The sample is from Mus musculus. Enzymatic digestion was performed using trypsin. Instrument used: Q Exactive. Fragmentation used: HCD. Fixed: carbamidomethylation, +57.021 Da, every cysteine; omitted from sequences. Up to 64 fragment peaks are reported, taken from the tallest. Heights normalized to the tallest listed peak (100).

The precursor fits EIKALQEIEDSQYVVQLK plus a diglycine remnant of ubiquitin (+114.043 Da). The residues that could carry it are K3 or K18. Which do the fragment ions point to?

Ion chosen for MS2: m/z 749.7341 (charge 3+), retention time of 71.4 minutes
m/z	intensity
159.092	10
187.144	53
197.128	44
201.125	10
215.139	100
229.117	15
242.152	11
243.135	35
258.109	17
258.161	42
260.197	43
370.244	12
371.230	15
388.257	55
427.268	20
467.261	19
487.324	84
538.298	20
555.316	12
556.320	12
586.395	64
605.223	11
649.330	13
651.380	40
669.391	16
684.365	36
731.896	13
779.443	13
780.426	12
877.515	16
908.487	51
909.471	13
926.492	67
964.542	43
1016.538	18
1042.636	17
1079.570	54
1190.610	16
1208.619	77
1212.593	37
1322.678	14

Localized to K3: EIK[GG]ALQEIEDSQYVVQLK. Compatible with y4 at 487.324, b7 at 926.492 and y10 at 1208.619: K3. Not compatible: K18.

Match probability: 99%
Identified fragments:
215.139: a2
242.152: internal LQ
243.135: b2
258.109: internal QE
260.197: y2
370.244: y3-H2O
371.230: y3-NH3
388.257: y3
427.268: internal IK[GG]A
467.261: b3-H2O
487.324: y4
538.298: b4-H2O
556.320: b4
586.395: y5
651.380: b5-H2O
669.391: b5
779.443: b6-H2O
780.426: b6-NH3
877.515: y7
908.487: b7-H2O
909.471: b7-NH3
926.492: b7
964.542: y8
1079.570: y9
1190.610: y10-H2O
1208.619: y10